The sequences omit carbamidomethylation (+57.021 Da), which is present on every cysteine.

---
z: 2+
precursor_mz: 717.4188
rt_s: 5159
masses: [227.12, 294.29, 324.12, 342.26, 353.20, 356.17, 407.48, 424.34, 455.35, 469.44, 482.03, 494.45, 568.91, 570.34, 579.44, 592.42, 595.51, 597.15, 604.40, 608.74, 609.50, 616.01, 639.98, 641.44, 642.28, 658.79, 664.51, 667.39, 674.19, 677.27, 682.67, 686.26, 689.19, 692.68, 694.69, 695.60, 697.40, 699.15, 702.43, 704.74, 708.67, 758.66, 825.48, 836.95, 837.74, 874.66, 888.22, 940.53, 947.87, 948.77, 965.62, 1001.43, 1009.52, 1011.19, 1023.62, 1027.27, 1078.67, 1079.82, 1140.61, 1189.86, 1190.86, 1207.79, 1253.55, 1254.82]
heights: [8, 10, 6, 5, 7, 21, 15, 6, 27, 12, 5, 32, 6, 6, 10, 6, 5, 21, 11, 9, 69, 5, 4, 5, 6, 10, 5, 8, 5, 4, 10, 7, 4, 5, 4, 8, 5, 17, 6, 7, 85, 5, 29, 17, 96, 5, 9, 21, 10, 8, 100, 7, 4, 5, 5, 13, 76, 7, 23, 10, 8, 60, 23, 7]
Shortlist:
- LLELQEVDSLLR(+6.02) | 0.99
Elemental formula: C57[13C]6H110N16O21 | Calculated monoisotopic mass: 1432.8233 Da | Error: -0.2 ppm | Source protein: Integrin beta-4 (Itgb4, A2A863) | Protein positions: 1063-1074 | Taxon: Mus musculus | Observed mass: 1432.823 Da
Annotated peaks:
  965.62 y8
  837.74 y7
  1078.67 y9
  609.50 y5
  1207.79 y10
  494.45 y4
  825.48 b7
  1140.61 b10
  1253.55 b11
  356.17 b3
  940.53 b8
  407.48 y3
  469.44 b4
  604.40 y10++
  1189.86 y10-H2O
  579.44 b5-H2O
  294.29 y2
  227.12 b2
  1190.86 y10-H2O 13C
  1079.82 y9 13C
  592.42 y5-NH3
  1009.52 b9-H2O

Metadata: The sample was taken from Mus musculus. Conditions of this sample: strain: TtT/GF; material: cultured cells; silac mix: vehicle (light) and SB431542 TGFβ receptor I inhibitor (heavy); fraction: fraction 3. The peptides come from proteins digested with trypsin. The spectra were recorded on LTQ Orbitrap. Fragment masses are of low resolution, good to about 0.5 m/z.